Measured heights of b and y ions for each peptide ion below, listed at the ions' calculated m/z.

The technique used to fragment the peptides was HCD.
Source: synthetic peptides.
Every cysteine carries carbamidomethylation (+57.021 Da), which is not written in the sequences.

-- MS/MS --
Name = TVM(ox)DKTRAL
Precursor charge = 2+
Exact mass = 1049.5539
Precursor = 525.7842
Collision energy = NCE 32
ProductMz | I | assignment
:-: | :-: | :-:
201.12 | 41 | b2
203.14 | 2 | y2
294.70 | 2 | y5++
348.16 | 6 | b3
352.21 | 1 | y6++
359.24 | 8 | y3
424.72 | 7 | b7++
425.73 | 100 | y7++
460.24 | 3 | b8++
460.29 | 24 | y4
463.19 | 3 | b4
475.26 | 29 | y8++
588.38 | 33 | y5
692.33 | 2 | b6
703.41 | 55 | y6
850.45 | 75 | y7

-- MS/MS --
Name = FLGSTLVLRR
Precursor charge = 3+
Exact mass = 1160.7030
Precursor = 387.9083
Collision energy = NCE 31
ProductMz | I | assignment
:-: | :-: | :-:
175.12 | 30 | y1
261.16 | 3 | b2
328.73 | 2 | y5++
331.22 | 1 | y2
379.26 | 3 | y6++
422.77 | 3 | y7++
444.30 | 2 | y3
451.28 | 100 | y8++
507.82 | 42 | y9++
543.37 | 3 | y4
656.46 | 1 | y5

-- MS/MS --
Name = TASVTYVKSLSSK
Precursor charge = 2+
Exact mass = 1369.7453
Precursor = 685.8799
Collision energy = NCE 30
ProductMz | I | assignment
:-: | :-: | :-:
147.11 | 17 | y1
173.09 | 46 | b2
234.14 | 11 | y2
260.12 | 34 | b3
321.18 | 15 | y3
359.19 | 4 | b4
434.26 | 6 | y4
456.26 | 6 | y8++
460.24 | 9 | b5
506.79 | 17 | y9++
521.29 | 26 | y5
556.32 | 19 | y10++
599.84 | 70 | y11++
623.30 | 3 | b6
635.36 | 15 | y12++
649.39 | 31 | y6
722.37 | 4 | b7
748.46 | 33 | y7
911.52 | 50 | y8
937.50 | 3 | b9
1012.57 | 100 | y9
1111.64 | 15 | y10
1198.67 | 31 | y11

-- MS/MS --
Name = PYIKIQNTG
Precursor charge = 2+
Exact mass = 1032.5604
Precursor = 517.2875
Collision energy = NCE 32
ProductMz | I | assignment
:-: | :-: | :-:
177.09 | 32 | y2
261.12 | 100 | b2
291.13 | 9 | y3
372.23 | 4 | b6++
374.21 | 33 | b3
419.19 | 13 | y4
429.25 | 6 | b7++
479.77 | 6 | b8++
502.30 | 14 | b4
532.27 | 7 | y5
615.39 | 17 | b5
660.37 | 41 | y6
743.45 | 19 | b6
773.45 | 60 | y7
857.49 | 10 | b7
936.51 | 37 | y8